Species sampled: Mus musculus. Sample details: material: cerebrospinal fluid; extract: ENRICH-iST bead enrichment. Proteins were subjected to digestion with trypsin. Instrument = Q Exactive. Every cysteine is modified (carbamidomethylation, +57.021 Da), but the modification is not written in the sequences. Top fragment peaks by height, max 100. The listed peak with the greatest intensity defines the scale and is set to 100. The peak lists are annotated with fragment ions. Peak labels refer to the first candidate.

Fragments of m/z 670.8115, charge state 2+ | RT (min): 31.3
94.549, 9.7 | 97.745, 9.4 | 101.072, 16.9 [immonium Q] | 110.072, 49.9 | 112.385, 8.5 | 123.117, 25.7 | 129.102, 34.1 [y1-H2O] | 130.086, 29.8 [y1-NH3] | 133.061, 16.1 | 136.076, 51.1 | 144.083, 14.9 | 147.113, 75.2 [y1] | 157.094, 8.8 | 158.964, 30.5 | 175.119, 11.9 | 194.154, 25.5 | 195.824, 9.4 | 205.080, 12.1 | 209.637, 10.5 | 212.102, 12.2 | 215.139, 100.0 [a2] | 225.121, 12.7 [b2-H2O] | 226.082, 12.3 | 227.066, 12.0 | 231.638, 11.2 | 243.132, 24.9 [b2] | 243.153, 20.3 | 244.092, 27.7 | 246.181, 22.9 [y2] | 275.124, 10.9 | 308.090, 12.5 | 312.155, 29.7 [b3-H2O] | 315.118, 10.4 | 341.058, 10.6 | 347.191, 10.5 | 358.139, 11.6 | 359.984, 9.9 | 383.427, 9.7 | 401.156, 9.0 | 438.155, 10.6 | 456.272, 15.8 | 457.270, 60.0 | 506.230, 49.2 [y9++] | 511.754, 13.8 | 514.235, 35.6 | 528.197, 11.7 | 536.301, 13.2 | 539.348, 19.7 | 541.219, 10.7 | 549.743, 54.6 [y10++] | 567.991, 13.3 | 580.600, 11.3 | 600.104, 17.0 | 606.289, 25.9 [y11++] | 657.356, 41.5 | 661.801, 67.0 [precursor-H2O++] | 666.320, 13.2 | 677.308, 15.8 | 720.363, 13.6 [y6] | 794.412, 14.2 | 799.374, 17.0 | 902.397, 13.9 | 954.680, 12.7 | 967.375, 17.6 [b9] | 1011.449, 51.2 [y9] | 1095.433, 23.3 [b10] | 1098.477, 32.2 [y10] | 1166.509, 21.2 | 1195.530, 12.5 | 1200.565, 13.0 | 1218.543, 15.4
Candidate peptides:
- ELSPDGTMNQVK with a sodium ion in place of a proton (+21.982 Da) (unlocalised)	0.90
Organism: Mus musculus
Precursor neutral mass: 1339.608 Da